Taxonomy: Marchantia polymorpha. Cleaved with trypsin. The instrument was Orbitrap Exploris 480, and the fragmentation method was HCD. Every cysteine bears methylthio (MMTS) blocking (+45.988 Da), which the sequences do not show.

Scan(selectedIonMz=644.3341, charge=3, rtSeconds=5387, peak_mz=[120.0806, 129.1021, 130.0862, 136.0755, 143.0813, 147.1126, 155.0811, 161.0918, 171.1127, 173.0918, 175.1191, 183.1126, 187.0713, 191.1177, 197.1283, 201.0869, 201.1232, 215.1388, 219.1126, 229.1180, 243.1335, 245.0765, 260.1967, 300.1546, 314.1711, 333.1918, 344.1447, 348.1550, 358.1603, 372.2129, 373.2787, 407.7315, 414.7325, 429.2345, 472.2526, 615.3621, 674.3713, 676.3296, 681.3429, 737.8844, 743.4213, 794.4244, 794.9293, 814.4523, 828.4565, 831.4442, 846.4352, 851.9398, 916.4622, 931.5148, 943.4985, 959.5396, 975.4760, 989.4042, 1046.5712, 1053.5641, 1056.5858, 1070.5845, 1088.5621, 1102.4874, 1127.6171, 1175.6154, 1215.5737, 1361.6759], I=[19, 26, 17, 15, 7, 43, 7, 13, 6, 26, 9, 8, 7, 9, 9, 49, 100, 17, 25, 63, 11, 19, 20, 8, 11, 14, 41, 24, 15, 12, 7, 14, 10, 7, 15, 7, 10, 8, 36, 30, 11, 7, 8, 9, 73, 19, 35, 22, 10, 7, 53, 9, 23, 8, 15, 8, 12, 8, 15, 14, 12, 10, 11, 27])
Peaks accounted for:
| m/z | ion |
|---|---|
| 147.11 | y1 +K |
| 260.20 | y2 +I |
| 373.28 | y3 +L |
| 831.44 | y7 |
| 959.54 | y8 +K |
| 1046.57 | y9 +S |
| 1175.62 | y10 +E |
| 1361.68 | y12 +GE |
| 681.34 | y12++ |
| 737.88 | y13++ +L |
| 794.42 | y14++ +L |
| 851.94 | y15++ +D |
| 916.46 | y16++ +E |
| 229.12 | b2 +VE |
| 344.14 | b3 +D |
| 129.10 | y1-H2O |
| 130.09 | y1-NH3 |
| 201.12 | a2 |
| 300.15 | int LGE |
| 358.16 | int EDL |
| 794.93 | y14++ isotope |
Sequence: VEDLLGEESKAEEELIK
Probability correct: 99%
Formula: C83H139N19O33
Explained intensity: 44%
Cleavages seen: 12 of 16
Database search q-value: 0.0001
Protein match: RCK N-terminal domain-containing protein (MARPO_0055s0072, A0A2R6WVD4)
Protein positions: 280-296
Observed mass: 1929.980 Da
Stretches of unproven order: G6-E7, A11-E14
Probable second peptide in the scan: AELEGIDEVWK/2 at m/z 644.82, with b2 201.09, b3 314.17, y2 333.19, y5 676.33, y7 846.44, y8 975.48, y9 1088.56